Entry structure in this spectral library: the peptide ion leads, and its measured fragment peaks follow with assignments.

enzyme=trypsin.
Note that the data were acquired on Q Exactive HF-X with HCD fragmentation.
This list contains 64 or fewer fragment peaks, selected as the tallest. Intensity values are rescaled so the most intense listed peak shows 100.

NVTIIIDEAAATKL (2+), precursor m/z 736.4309
<pre>
120.083 ... 12
129.104 ... 27
136.077 ... 16
141.104 ... 14
143.120 ... 8
147.115 ... 8
159.094 ... 44
169.099 ... 29
171.115 ... 7
175.121 ... 7
186.126 ... 100 a2+
187.147 ... 13 TI-CO internal
197.131 ... 5 TI-H2O internal
200.106 ... 5
201.126 ... 6 VT internal
214.121 ... 59 b2+
215.143 ... 13 TI internal
230.153 ... 9 TK internal
235.147 ... 13
257.128 ... 6
260.200 ... 15 y2+
286.144 ... 10
287.177 ... 5 a3+
297.159 ... 50 b3-H2O+
300.930 ... 9
315.170 ... 24 b3+
328.229 ... 5 TII internal
334.731 ... 11
355.180 ... 13
361.249 ... 6 y3+
410.245 ... 37 b4-H2O+
427.771 ... 11
428.257 ... 13 b4+
432.288 ... 9 y4+
472.331 ... 7
503.325 ... 9 y5+
511.817 ... 21
541.341 ... 7 b5+
571.281 ... 5
571.400 ... 7
574.368 ... 5 y6+
629.413 ... 7
668.454 ... 77
703.407 ... 7 y7+
818.435 ... 20 y8+
819.466 ... 7
842.519 ... 11
848.930 ... 5
854.539 ... 15
913.513 ... 6 y9-H2O+
925.576 ... 10
931.522 ... 33 y9+
959.373 ... 7
977.390 ... 13
991.561 ... 7
995.397 ... 12
1022.627 ... 50
1044.607 ... 44 y10+
1072.474 ... 5
1090.480 ... 7
1108.487 ... 8
1157.689 ... 17 y11+
1258.743 ... 36 y12+
1266.660 ... 5
</pre>
Conf.: 0.99

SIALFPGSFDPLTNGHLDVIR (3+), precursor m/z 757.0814
<pre>
120.082 ... 26 immonium F
129.104 ... 5
130.088 ... 6
136.077 ... 100
147.115 ... 14
159.093 ... 8
173.131 ... 21 a2+
175.121 ... 13 y1+
183.115 ... 16 b2-H2O+
185.131 ... 8 IA internal
191.084 ... 29
201.126 ... 72 b2+
211.110 ... 7
229.121 ... 18 LD internal
233.168 ... 5
242.116 ... 5 PGS internal
254.154 ... 6 b3-H2O+
272.164 ... 64 b3+
293.116 ... 6
299.143 ... 10
300.932 ... 12
322.159 ... 25
350.154 ... 22
357.255 ... 8 a4+
367.238 ... 8 b4-H2O+
374.174 ... 5
383.218 ... 5
385.249 ... 21 b4+
387.277 ... 9 y3+
401.223 ... 8
419.235 ... 10
444.287 ... 38
487.294 ... 4
504.214 ... 40 PGSFD internal
504.321 ... 5
514.312 ... 6 b5-H2O+
541.294 ... 11
557.371 ... 5
579.976 ... 15
617.857 ... 14 y11++
629.000 ... 6
674.355 ... 7
688.361 ... 11
759.396 ... 9
771.410 ... 5
792.417 ... 5 y14++
809.466 ... 5 y7+
814.479 ... 7
820.933 ... 7 y15++
824.898 ... 5
860.950 ... 8 y16-NH3++
869.461 ... 64 y16++
874.426 ... 6
923.532 ... 6
942.991 ... 16 y17++
960.473 ... 5
960.981 ... 8
988.473 ... 21
1024.567 ... 8 y9+
1084.612 ... 10
1101.561 ... 13
1234.705 ... 39 y11+
1248.625 ... 11
1349.719 ... 5
</pre>
Conf.: 0.99

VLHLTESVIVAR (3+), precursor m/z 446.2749
<pre>
102.057 ... 2 immonium E
105.067 ... 2
110.073 ... 5 immonium H
120.083 ... 3
129.104 ... 3
130.088 ... 2
136.077 ... 3
141.067 ... 2
143.120 ... 1
147.115 ... 5
157.135 ... 1
158.095 ... 2 y1-NH3+
159.079 ... 4
159.115 ... 2
175.121 ... 10 y1+
185.167 ... 5 a2+
187.074 ... 3
187.109 ... 1
197.131 ... 6
201.126 ... 2
213.162 ... 3 b2+
215.142 ... 4
216.101 ... 2
218.153 ... 2
229.132 ... 3 y2-NH3+
229.661 ... 3 y4++
246.159 ... 9 y2+
251.106 ... 2
251.153 ... 4
260.200 ... 4
270.193 ... 1
287.206 ... 3
296.200 ... 2
324.198 ... 1
328.200 ... 1 y3-NH3+
345.229 ... 28 y3+
350.223 ... 8 b3+
367.275 ... 2
368.278 ... 14
373.285 ... 3
377.196 ... 3
381.713 ... 1 b7-H2O++
407.235 ... 1
410.300 ... 47
425.243 ... 1
427.308 ... 2
428.311 ... 100
458.314 ... 35 y4+
463.308 ... 5 b4+
474.334 ... 11
492.228 ... 1
516.319 ... 1
546.345 ... 1 b5-H2O+
557.385 ... 3 y5+
564.359 ... 2 b5+
573.404 ... 9
644.414 ... 2 y6+
675.396 ... 5 b6-H2O+
693.402 ... 3 b6+
705.350 ... 4
762.424 ... 8 b7-H2O+
780.434 ... 6 b7+
861.493 ... 3 b8-H2O+
879.499 ... 1 b8+
</pre>
Conf.: 0.99

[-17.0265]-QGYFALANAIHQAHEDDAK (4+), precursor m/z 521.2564
<pre>
110.073 ... 26 immonium H
120.082 ... 100 immonium F
129.104 ... 31 y1-H2O+
130.088 ... 13 y1-NH3+
136.077 ... 38 immonium Y
139.023 ... 14
147.115 ... 23 y1+
157.135 ... 25 AL-CO internal
158.094 ... 6 AN-CO internal
167.018 ... 11
168.079 ... 16
169.063 ... 8 b2+
185.131 ... 15 AL internal
186.090 ... 19 AN internal
191.120 ... 8 FA-CO internal
200.142 ... 9 y2-H2O+
218.153 ... 60 y2+
219.116 ... 7 FA internal
235.110 ... 6
244.168 ... 6
257.127 ... 15 ANA internal
263.106 ... 6
266.128 ... 7 HQ internal
283.148 ... 9
299.175 ... 8 LAN internal
304.132 ... 7 a3+
325.190 ... 7
331.143 ... 13
333.179 ... 9 y3+
448.207 ... 8 y4+
450.215 ... 13 y12+++
451.204 ... 8
473.897 ... 6 y13+++
478.214 ... 37
479.207 ... 17
493.116 ... 40
504.084 ... 11
525.740 ... 38 y9++
549.252 ... 89
577.253 ... 8 y5+
582.283 ... 14 y10++
601.770 ... 8
617.801 ... 16 y11++
621.961 ... 7
635.336 ... 6
658.309 ... 6
662.338 ... 36
666.312 ... 7 y12-NH3++
674.824 ... 29 y12++
680.309 ... 6
700.398 ... 10
701.831 ... 13 y13-NH3++
702.323 ... 7
710.343 ... 37 y13++
714.311 ... 9 y6+
733.376 ... 11
766.887 ... 7 y14++
785.351 ... 14 y7+
815.426 ... 8
833.327 ... 9
847.419 ... 7
896.386 ... 7 y8-NH3+
913.411 ... 11 y8+
1050.473 ... 17 y9+
</pre>
Conf.: 0.99

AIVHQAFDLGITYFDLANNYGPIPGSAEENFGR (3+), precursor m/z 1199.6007
<pre>
118.160 ... 3
120.082 ... 3 immonium F
133.288 ... 5
133.301 ... 2
136.077 ... 4 immonium Y
155.082 ... 3 GP internal
175.121 ... 3 y1+
183.152 ... 7
229.094 ... 2 NN internal
232.143 ... 7 y2+
265.119 ... 3 TY internal
300.914 ... 3
300.958 ... 3
301.152 ... 2
379.213 ... 3 y3+
400.222 ... 3
403.236 ... 2
421.259 ... 3 b4+
426.169 ... 3 YFD internal
455.265 ... 6
493.256 ... 5 y4+
527.218 ... 4 TYFD internal
532.250 ... 26 y10++
549.322 ... 5 b5+
620.361 ... 6 b6+
622.300 ... 6 y5+
624.847 ... 4 b12-H2O++
633.854 ... 3 b12++
656.383 ... 2
751.340 ... 4 y6+
767.429 ... 4 b7+
772.431 ... 5
822.385 ... 5 y7+
846.433 ... 3 b15++
882.460 ... 8 b8+
883.450 ... 2
909.411 ... 4 y8+
956.484 ... 3
966.442 ... 4 y9+
982.570 ... 5
995.539 ... 11 b9+
1045.482 ... 3 y10-H2O+
1046.476 ... 4 y10-NH3+
1052.554 ... 11 b10+
1053.036 ... 2
1063.492 ... 100 y10+
1104.086 ... 2
1111.584 ... 2
1125.569 ... 3 b20-NH3++
1134.088 ... 5 b20++
1134.574 ... 6
1145.620 ... 3
1165.649 ... 12 b11+
1248.691 ... 4 b12-H2O+
1266.712 ... 5 b12+
1267.698 ... 3
1273.629 ... 15 y12+
1330.652 ... 28 y13+
1411.754 ... 3 b13-H2O+
1493.720 ... 5 y14+
1576.844 ... 3 b14+
1598.885 ... 3
1599.922 ... 3
1721.812 ... 2 y16+
</pre>
Conf.: 0.99